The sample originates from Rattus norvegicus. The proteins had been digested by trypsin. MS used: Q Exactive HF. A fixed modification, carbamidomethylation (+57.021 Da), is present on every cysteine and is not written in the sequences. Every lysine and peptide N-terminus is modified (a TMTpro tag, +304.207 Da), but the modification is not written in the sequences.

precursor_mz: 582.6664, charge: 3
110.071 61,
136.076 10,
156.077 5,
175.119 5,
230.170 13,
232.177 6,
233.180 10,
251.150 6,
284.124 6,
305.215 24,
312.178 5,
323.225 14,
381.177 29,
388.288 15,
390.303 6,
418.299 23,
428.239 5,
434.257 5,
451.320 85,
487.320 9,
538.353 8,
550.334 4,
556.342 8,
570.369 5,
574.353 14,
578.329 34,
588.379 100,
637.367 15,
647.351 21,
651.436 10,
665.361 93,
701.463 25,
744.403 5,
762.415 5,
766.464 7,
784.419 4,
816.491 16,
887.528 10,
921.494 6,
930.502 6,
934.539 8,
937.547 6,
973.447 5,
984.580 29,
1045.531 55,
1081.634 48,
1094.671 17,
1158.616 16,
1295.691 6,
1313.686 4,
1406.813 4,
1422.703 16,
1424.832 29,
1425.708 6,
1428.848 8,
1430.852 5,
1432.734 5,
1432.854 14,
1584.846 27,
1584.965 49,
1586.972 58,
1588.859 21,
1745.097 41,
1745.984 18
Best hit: LCSPPADLHK 0.99
Mods: only the fixed ones | Formula: C65[13C]14H130N16[15N]4O21S | Mass error: -1.0 ppm | Matched intensity: 60% | Cleavages seen: 9 of 9 | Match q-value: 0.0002 | From protein: Kelch repeat and BTB (POZ) domain containing 2 (Predicted), isoform CRA_a (Kbtbd2, A6K117) | Location: 298-307 | Precursor neutral mass: 1744.977 Da | Residues whose order the peaks leave open: none
Fragment annotation: 110.071 -> imm H | 251.150 -> int(LH) | 284.124 -> int(PAD) | 305.215 -> intact tag | 381.177 -> int(PPAD) | 390.303 -> a1 | 418.299 -> b1 | 451.320 -> y1 | 550.334 -> a2 | 570.369 -> y2-H2O | 578.329 -> b2 | 588.379 -> y2 | 637.367 -> a3 | 647.351 -> b3-H2O | 665.361 -> b3 | 701.463 -> y3 | 744.403 -> b4-H2O | 762.415 -> b4 | 816.491 -> y4 | 887.528 -> y5 | 930.502 -> b6 | 984.580 -> y6 | 1045.531 -> b7 | 1081.634 -> y7 | 1158.616 -> b8 | 1745.984 -> p